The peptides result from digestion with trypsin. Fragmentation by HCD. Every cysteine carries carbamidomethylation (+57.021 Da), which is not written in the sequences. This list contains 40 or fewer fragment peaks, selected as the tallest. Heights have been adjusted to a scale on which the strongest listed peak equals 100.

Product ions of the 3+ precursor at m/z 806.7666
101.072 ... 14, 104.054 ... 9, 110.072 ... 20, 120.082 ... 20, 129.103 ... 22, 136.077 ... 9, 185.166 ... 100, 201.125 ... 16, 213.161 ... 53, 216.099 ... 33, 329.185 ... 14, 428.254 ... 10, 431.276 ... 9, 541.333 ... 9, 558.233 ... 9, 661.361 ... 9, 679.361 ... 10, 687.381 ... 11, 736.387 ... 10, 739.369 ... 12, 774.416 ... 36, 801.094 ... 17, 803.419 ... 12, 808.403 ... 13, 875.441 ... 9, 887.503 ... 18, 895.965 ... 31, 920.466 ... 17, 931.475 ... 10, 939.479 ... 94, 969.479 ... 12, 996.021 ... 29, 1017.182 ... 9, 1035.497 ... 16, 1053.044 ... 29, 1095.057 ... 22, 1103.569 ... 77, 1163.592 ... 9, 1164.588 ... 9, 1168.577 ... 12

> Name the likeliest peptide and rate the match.
LVTNLSGQLSELKDQMTEQRK
Certainty: firm, 99%

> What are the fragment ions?
101.07 → Imm-Q
104.05 → Imm-M
129.10 → y1-H2O
185.17 → a2
201.13 → internal VT
213.16 → b2
216.10 → internal TN
329.19 → internal TNL
428.25 → b4
431.28 → y3
541.33 → b5
661.36 → y5
801.09 → parent-NH3^3
803.42 → y13^2
895.97 → y15^2
920.47 → y7
939.48 → y16^2
996.02 → y17^2
1035.50 → y8
1053.04 → y18^2
1095.06 → y19-NH3^2
1103.57 → y19^2
1163.59 → y9
1164.59 → y9 M+1